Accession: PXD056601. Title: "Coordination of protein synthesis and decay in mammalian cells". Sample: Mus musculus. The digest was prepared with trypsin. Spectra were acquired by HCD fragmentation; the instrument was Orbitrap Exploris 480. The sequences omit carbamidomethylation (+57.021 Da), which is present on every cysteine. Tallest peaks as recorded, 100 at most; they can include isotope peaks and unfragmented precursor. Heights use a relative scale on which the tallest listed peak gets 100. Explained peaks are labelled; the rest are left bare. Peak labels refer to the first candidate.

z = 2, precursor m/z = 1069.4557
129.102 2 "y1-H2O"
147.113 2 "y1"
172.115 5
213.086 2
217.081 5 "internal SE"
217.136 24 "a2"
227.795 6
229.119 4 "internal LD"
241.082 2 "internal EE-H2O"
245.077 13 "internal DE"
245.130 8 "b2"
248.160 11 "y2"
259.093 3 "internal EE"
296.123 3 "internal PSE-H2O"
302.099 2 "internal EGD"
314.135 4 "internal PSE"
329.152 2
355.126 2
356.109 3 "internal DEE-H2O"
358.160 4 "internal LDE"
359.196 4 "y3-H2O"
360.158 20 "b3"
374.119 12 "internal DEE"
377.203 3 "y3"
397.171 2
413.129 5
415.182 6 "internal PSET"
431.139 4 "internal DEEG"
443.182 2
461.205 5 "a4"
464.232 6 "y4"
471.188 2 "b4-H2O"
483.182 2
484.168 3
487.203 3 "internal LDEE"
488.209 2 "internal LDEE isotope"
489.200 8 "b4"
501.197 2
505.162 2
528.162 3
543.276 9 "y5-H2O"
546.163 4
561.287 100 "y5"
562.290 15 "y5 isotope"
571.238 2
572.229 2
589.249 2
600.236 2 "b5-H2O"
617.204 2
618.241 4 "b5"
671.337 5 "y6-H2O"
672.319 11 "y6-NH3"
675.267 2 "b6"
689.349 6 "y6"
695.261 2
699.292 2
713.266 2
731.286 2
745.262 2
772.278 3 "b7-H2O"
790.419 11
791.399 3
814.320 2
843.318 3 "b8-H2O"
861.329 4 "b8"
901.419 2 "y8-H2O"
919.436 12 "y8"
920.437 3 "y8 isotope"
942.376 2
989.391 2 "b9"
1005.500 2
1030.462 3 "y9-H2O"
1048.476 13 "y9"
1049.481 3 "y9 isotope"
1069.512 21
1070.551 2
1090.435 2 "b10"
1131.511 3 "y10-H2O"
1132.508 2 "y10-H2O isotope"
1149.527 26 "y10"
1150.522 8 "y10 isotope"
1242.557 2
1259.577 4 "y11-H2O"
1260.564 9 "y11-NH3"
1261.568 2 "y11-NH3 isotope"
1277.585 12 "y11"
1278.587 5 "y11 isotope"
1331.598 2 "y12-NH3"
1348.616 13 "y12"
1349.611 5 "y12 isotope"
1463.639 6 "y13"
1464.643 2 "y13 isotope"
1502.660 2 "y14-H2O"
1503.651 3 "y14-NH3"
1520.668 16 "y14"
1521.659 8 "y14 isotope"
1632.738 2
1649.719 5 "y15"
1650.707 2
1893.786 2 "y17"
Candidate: MLDEEGDAQTEETQPSETK (almost certain, 99%)
PTMs: none
Precursor error: -1.7 ppm
Bonds covered: 16 of 18
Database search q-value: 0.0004
Protein's organism: Mus musculus
Neutral mass: 2136.897 Da
Order not shown by the fragments: M1-L2, E12-T13